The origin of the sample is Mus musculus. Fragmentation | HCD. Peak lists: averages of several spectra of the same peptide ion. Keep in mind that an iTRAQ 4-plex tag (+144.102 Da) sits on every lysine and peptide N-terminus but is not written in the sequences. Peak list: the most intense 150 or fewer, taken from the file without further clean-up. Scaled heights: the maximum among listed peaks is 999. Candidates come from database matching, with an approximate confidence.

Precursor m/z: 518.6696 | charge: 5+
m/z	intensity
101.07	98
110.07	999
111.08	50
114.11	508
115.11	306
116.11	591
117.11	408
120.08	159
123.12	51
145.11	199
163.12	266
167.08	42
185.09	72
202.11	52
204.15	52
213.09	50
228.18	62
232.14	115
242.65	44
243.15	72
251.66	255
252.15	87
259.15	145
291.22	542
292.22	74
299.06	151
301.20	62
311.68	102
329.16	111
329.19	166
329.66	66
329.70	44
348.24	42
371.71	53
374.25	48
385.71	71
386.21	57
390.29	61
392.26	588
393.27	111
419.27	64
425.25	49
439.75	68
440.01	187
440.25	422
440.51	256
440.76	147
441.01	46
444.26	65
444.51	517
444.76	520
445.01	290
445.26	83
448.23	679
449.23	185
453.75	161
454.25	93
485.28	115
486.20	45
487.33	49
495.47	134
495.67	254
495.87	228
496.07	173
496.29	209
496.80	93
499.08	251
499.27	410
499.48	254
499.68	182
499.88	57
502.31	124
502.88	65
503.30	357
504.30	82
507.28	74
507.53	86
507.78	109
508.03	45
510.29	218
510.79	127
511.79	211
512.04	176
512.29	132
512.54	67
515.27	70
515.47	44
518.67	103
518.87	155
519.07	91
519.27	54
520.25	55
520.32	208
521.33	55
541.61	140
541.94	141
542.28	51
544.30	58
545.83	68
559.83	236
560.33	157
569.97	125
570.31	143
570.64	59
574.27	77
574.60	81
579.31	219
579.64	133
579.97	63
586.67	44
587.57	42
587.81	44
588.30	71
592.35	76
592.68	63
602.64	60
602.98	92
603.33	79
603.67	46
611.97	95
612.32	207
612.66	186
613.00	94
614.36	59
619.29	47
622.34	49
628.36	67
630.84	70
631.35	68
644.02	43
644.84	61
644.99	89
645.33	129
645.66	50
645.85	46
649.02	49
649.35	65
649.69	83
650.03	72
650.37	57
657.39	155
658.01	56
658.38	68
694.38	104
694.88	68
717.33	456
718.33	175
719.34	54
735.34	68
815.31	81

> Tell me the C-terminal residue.
It is lysine (K).

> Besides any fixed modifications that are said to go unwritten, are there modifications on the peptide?
Yes. To report: phosphorylation on S3.

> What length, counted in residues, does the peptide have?
Residue count: 18.

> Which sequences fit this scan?
SFS[Phospho]PGDFRTDKNIVHQTK
Probability: 0.98

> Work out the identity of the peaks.
110.07 [imm. H], 448.23 [b3-H3PO4], 116.11 [tag reporter], 392.26 [y2], 291.22 [y1], 114.11 [tag reporter], 717.33 [b6-H3PO4], 499.27 [precursor-H3PO4⁵⁺ iso1], 117.11 [tag reporter], 503.30 [y3-NH3], 115.11 [tag reporter], 251.66 [y3-H2O²⁺], 499.48 [precursor-H3PO4⁵⁺ iso2], 499.08 [precursor-H3PO4⁵⁺], 520.32 [y3], 145.11 [tag ion], 449.23 [b3-H3PO4 iso1], 499.68 [precursor-H3PO4⁵⁺ iso3], 718.33 [b6-H3PO4 iso1], 329.19 [y4²⁺], 120.08 [imm. F], 518.87 [precursor⁵⁺ iso1], 657.39 [y4], 645.33 [b14³⁺ iso1], 502.31 [y3-H2O], 232.14 [b1], 393.27 [y2 iso1], 518.67 [precursor⁵⁺], 101.07 [imm. Q], 611.97 [b13³⁺], 519.07 [precursor⁵⁺ iso2], 644.99 [b14³⁺], 252.15 [y3-NH3²⁺], 504.30 [y3-NH3 iso1], 574.60 [b12³⁺ iso1], 815.31 [b6], 603.33 [internal TDKN], 574.27 [b12³⁺], 592.35 [y12³⁺], 292.22 [y1 iso1], 515.27 [precursor-NH3⁵⁺], 419.27 [y8³⁺], 592.68 [y12³⁺ iso1], 520.25 [internal DFRT], 521.33 [y3 iso1], 719.34 [b6-H3PO4 iso2], 519.27 [precursor⁵⁺ iso3], 204.15 [a1], 645.66 [b14³⁺ iso2], 111.08 [imm. H iso1], 374.25 [y2-H2O], 515.47 [precursor-NH3⁵⁺ iso1]

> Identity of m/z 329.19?
The signal at m/z 329.19 is annotated y4²⁺: the last 4 residues (HQTK), charge 2+.

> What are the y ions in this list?
y1, y2, y3, y4, y8 and y12.